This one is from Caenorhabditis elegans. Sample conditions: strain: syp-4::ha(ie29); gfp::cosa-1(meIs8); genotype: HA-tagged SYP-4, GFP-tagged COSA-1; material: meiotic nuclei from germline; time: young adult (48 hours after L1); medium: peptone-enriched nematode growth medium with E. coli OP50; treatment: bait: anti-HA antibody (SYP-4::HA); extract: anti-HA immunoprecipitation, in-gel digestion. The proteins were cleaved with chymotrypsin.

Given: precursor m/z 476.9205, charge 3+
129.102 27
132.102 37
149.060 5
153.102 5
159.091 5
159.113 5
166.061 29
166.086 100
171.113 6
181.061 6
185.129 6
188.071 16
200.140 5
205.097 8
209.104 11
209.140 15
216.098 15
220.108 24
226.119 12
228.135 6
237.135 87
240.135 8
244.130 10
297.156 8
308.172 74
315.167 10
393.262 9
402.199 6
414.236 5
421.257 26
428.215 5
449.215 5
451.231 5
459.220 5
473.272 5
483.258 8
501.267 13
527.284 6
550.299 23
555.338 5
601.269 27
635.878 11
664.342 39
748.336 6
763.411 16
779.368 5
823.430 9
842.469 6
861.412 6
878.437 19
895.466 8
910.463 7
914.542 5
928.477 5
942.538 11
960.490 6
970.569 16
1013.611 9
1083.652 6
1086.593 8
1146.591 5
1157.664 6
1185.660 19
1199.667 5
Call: VHAIENVDKASVF, 0.99
Mods: none; Calculated monoisotopic mass: 1427.7409 Da; Bonds covered: 8 of 12; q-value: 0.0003
Peaks accounted for: 166.086 [y1 +F] | 237.135 [b2 +VH] | 308.172 [b3 +A] | 421.257 [b4 +I] | 550.299 [b5 +E] | 664.342 [b6 +N] | 763.411 [b7 +V] | 878.437 [b8 +D] | 861.412 [b8-NH3] | 1146.591 [b11-H2O] | 209.140 [a2] | 393.262 [a4] | 185.129 [internal AI] | 200.140 [internal KA] | 209.104 [internal HA] | 244.130 [internal DK] | 315.167 [internal DKA] | 402.199 [internal DKAS] | 414.236 [internal VDKA] | 428.215 [internal AIEN] | 451.231 [internal HAIE]